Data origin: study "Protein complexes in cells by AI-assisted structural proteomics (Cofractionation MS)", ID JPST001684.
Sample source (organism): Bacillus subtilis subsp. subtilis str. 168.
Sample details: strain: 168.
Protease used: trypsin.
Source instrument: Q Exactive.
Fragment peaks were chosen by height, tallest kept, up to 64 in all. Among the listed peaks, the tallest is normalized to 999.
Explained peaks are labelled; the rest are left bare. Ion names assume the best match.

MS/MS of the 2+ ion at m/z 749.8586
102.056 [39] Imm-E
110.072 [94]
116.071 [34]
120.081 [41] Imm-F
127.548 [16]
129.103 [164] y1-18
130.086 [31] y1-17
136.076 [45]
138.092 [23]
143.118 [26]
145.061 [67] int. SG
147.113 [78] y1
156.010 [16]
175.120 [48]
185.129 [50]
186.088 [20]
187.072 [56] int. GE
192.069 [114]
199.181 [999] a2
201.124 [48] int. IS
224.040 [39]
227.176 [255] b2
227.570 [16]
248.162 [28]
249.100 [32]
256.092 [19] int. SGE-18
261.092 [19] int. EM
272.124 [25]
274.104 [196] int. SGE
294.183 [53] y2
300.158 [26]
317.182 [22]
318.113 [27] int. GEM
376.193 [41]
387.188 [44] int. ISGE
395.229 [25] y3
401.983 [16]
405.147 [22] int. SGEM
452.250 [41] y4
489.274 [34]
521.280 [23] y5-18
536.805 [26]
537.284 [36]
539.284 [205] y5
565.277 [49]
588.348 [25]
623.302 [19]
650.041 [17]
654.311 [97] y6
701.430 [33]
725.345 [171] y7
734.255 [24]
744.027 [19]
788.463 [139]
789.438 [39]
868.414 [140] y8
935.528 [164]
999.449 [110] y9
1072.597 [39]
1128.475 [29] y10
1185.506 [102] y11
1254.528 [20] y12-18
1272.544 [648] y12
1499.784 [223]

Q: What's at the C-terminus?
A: Residue: lysine (K).

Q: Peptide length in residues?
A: Its length is 14 residues.

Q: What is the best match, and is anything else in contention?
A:
1. IISGEME(+14.02)ADSGTFK [0.90]

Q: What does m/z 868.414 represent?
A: That's y8 at m/z 868.414, in other words the last 8 residues (EADSGTFK), charge 1+.

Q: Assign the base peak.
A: The peak at m/z 199.181 is a2: the first 2 residues (II), charge 1+, minus CO.

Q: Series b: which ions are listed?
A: b2.